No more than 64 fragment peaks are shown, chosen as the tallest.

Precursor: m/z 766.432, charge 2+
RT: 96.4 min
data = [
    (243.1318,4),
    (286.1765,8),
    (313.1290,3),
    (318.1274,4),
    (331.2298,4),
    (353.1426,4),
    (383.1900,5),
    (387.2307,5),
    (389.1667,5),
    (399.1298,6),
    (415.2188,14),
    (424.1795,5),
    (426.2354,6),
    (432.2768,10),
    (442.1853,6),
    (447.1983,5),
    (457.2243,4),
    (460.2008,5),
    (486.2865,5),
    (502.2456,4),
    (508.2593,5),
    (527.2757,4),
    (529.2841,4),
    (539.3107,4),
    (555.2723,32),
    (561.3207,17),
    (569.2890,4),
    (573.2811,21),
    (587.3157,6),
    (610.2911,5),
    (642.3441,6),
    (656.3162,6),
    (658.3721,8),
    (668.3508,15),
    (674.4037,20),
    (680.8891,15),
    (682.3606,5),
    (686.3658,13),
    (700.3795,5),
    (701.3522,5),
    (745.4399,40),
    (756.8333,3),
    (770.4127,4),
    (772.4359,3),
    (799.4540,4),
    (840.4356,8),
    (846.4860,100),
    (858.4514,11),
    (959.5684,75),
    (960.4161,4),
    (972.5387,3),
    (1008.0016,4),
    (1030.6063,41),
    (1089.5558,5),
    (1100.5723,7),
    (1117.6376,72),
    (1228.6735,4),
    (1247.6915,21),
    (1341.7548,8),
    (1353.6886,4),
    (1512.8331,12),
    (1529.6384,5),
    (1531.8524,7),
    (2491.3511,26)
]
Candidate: TAIESALTALETALK, almost certain
Formula: C67H118N16O24 | Calculated mass: 1530.8505 Da | Explained intensity: 69% | Backbone bonds with an ion: 10 of 14 | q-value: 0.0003 | Source protein: Chaperone protein DnaK (dnaK, P0A6Z0) | Position in protein: 563-577 | Protein's organism: Escherichia coli | Order not shown by the fragments: T1-I3, A13-K15
Explained peaks: 243.1318: int(IE), 286.1765: b3, 331.2298: y3, 415.2188: b4, 432.2768: y4, 502.2456: b5, 555.2723: b6-H2O, 561.3207: y5, 573.2811: b6, 658.3721: a7, 668.3508: b7-H2O, 674.4037: y6, 686.3658: b7, 745.4399: y7, 840.4356: b9-H2O, 846.4860: y8, 858.4514: b9, 959.5684: y9, 1030.6063: y10, 1100.5723: b11, 1117.6376: y11, 1228.6735: y12-H2O, 1341.7548: y13-H2O, 1531.8524: precursor

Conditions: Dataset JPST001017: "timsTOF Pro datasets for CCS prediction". The sample comes from Escherichia coli. Sample conditions: run type: fraction series; extract: tryptic digest, SCX StageTip fractionation; fraction: SCX fraction 1. Digestion was done with trypsin. MS/MS acquired on timsTOF Pro.